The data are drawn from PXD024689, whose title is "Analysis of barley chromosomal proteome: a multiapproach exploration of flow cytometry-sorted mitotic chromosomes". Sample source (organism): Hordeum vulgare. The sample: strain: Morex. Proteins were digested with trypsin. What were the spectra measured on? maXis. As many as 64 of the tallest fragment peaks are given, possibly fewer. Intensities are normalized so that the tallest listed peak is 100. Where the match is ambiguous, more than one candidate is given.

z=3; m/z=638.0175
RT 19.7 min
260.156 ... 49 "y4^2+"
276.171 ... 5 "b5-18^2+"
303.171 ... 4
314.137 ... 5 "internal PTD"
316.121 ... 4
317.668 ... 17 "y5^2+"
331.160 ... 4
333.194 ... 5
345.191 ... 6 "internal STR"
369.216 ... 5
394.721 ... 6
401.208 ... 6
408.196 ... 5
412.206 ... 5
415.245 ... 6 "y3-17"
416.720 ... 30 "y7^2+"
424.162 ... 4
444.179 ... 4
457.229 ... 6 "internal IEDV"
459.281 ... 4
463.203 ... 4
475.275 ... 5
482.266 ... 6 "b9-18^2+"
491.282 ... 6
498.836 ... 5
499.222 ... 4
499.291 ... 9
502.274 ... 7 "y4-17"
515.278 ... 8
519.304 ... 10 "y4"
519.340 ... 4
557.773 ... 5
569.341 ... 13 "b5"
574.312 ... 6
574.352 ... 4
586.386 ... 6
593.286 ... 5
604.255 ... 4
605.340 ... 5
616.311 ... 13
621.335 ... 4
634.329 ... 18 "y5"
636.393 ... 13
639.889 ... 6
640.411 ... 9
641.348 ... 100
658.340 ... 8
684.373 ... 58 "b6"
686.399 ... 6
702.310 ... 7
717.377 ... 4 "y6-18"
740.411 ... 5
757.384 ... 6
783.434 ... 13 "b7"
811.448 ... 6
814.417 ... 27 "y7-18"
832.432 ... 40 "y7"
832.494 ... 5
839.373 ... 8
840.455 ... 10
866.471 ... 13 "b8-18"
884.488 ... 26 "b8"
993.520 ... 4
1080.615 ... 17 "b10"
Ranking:
#1 IGRIEDVTPVPTDSTRR: probable
Modifications: none
Elemental formula: C80H138N26O28
Calculated monoisotopic mass: 1911.0174 Da
Mass error: +6.9 ppm
Intensity explained: 52%
From protein: 30S ribosomal protein S11, chloroplastic (F2DFA6)
Species: Hordeum vulgare
Precursor neutral mass: 1911.031 Da